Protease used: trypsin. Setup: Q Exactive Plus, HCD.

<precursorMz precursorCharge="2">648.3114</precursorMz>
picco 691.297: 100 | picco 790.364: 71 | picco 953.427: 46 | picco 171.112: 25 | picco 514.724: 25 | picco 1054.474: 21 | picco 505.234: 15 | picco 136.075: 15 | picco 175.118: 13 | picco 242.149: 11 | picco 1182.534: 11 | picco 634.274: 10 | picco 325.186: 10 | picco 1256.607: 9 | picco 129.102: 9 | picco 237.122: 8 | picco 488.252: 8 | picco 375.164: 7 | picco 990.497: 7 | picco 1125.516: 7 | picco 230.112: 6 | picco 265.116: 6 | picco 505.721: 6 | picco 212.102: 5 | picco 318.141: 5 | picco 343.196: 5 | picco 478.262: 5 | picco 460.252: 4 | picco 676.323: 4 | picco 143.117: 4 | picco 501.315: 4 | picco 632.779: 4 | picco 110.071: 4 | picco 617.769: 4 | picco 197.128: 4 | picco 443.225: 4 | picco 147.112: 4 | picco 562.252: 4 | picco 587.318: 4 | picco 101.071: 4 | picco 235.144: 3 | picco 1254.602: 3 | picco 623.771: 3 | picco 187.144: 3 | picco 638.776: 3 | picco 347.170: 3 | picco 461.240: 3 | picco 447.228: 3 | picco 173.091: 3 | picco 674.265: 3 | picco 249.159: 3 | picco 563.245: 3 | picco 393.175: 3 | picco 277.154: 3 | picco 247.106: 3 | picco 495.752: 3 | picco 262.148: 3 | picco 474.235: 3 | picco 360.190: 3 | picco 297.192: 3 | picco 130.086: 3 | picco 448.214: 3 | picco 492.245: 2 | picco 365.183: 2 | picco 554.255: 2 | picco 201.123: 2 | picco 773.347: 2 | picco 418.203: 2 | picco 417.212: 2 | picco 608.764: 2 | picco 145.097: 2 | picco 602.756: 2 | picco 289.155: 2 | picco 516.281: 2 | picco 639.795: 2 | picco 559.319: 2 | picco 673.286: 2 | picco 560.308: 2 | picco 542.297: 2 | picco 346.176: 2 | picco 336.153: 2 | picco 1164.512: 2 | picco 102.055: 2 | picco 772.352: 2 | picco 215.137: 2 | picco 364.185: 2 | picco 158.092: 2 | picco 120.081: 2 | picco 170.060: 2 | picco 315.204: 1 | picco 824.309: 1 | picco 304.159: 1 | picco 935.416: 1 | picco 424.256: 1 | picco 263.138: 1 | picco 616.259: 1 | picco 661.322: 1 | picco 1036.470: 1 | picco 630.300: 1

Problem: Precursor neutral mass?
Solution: 1294.608 Da = 2 × (m/z − 1.00728).

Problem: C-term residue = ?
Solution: Arginine, i.e. R.

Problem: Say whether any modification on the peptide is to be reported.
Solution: Nope.

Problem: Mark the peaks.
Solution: 175.12 [y1], 304.16 [y2], 418.20 [y3], 505.23 [y4], 634.27 [y5], 691.30 [y6], 790.36 [y7], 953.43 [y8], 1054.47 [y9], 1125.52 [y10], 1182.53 [y11], 171.11 [b2], 242.15 [b3], 343.20 [b4], 158.09 [y1-NH3], 616.26 [y5-H2O], 673.29 [y6-H2O], 674.27 [y6-NH3], 772.35 [y7-H2O], 935.42 [y8-H2O], 1036.47 [y9-H2O], 554.26 [y10-H2O++], 1164.51 [y11-H2O], 325.19 [b4-H2O], 488.25 [b5-H2O], 587.32 [b6-H2O], 143.12 [a2], 639.80 [prec-NH3++], 145.10 [int. AT-CO], 173.09 [int. AT], 212.10 [int. GAT-H2O], 230.11 [int. GAT], 235.14 [int. YV-CO], 237.12 [int. TY-CO], 247.11 [int. TY-H2O], 263.14 [int. YV], 265.12 [int. TY], 318.14 [int. ATY-H2O], 336.15 [int. ATY], 346.18 [int. TYV-H2O], 364.19 [int. TYV], 393.18 [int. GATY], 102.06 [immonium E], 136.08 [immonium Y]

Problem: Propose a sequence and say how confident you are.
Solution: LGATYVGESNER
Certainty: 99%

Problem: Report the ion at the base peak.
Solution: The identity of the m/z 691.297 peak is y6: the last 6 residues (GESNER), charge 1+.